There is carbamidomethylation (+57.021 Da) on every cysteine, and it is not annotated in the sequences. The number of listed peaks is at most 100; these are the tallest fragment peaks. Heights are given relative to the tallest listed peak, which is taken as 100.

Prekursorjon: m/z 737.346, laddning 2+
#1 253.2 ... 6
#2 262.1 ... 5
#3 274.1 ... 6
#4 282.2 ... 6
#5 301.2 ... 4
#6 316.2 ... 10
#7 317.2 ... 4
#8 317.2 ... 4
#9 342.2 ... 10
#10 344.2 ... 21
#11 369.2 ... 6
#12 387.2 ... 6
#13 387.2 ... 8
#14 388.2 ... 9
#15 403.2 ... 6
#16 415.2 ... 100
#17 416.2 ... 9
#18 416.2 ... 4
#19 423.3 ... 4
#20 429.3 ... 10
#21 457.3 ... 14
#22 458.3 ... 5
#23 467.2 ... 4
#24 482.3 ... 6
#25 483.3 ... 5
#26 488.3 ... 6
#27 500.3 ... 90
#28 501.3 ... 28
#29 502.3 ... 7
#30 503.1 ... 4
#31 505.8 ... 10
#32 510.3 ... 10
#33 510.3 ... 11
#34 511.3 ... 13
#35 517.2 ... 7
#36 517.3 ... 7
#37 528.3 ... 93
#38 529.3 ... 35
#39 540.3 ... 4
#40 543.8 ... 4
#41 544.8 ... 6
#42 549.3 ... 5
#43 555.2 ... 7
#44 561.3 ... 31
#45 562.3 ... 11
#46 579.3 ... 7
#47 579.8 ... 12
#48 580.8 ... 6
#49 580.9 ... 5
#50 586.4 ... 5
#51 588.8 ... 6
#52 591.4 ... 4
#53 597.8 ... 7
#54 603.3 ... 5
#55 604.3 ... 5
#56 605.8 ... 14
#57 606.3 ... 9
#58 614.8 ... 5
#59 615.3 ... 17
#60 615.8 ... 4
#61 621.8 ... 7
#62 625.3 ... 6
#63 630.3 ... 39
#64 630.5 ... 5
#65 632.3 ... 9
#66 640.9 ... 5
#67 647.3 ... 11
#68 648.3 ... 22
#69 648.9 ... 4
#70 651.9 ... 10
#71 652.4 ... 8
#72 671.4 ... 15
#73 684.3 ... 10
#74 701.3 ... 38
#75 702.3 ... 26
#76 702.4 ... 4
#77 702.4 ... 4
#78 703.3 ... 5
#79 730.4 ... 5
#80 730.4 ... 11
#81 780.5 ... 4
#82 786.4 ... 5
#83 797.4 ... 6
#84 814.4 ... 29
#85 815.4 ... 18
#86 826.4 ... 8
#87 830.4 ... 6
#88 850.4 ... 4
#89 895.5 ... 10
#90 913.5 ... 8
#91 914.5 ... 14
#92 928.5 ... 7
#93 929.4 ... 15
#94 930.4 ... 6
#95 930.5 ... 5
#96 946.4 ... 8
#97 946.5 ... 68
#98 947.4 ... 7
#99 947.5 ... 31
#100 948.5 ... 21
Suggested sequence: LADDIPSNSPM[+15.9949]AIN (0.80)
Precursor neutral mass: 1472.677 Da
Marked peaks: b3-H2O (282.2); y3 (317.2); a4 (387.2); b4 (415.2); b4 iso1 (416.2); a5 (500.3); b5-H2O (510.3); b5 (528.3); b5 iso1 (529.3); y5 (561.3); y5 iso1 (562.3); b6 (625.3); y6-H2O (630.3); y6 (648.3); b8 (826.4); b9-H2O (895.5); b9 (913.5); y9-H2O (928.5); y9-NH3 (929.4); y9-NH3 iso1 (930.4); y9 (946.5); y9 iso1 (947.4)

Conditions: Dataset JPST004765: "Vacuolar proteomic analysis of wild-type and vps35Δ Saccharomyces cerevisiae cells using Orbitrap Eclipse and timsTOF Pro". The sample was obtained from Saccharomyces cerevisiae. Vacuoles isolated from stationary-phase yeast cells; label-free LC-MS/MS acquired on Orbitrap Eclipse and timsTOF Pro for cross-validation. Sample conditions: strain: BY4741; material: isolated vacuoles; genotype: wild type; time: stationary phase. Digestion: trypsin. Low-resolution MS/MS; allow 0.5 m/z on fragment masses.